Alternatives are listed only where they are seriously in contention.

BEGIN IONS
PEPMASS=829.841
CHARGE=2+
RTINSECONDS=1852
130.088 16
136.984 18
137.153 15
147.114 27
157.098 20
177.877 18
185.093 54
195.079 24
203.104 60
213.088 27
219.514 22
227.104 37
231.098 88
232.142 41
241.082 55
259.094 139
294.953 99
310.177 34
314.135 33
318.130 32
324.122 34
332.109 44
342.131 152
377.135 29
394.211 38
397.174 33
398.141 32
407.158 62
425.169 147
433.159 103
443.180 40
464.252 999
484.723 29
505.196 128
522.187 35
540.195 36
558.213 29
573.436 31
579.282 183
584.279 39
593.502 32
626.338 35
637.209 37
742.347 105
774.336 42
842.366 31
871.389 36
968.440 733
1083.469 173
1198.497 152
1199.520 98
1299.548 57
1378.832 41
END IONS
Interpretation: EETTDDPEYDPGYK (confidence 0.99)
Modified residues: none | Molecular formula: C71H99N15O31 | Matched intensity: 76% | Cleavages seen: 11 of 13 | Protein's organism: Homo sapiens | Measured neutral mass: 1657.667 Da | Residues the ladder does not order: P11-G12
Annotation:
* 130.088 = y1-NH3
* 147.114 = y1
* 185.093 = DP-CO internal
* 203.104 = TT internal
* 213.088 = DP internal
* 227.104 = PE internal
* 231.098 = a2
* 241.082 = b2-H2O
* 259.094 = b2
* 310.177 = y2
* 318.130 = TTD internal
* 332.109 = TDD internal
* 342.131 = b3-H2O
* 433.159 = TTDD internal
* 443.180 = b4-H2O
* 464.252 = y4
* 484.723 = y8 2+
* 505.196 = DPEY internal
* 558.213 = b5-H2O
* 579.282 = y5
* 742.347 = y6
* 871.389 = y7
* 968.440 = y8
* 1083.469 = y9
* 1198.497 = y10
* 1299.548 = y11

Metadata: Derived from Homo sapiens. Which fragmentation method? HCD.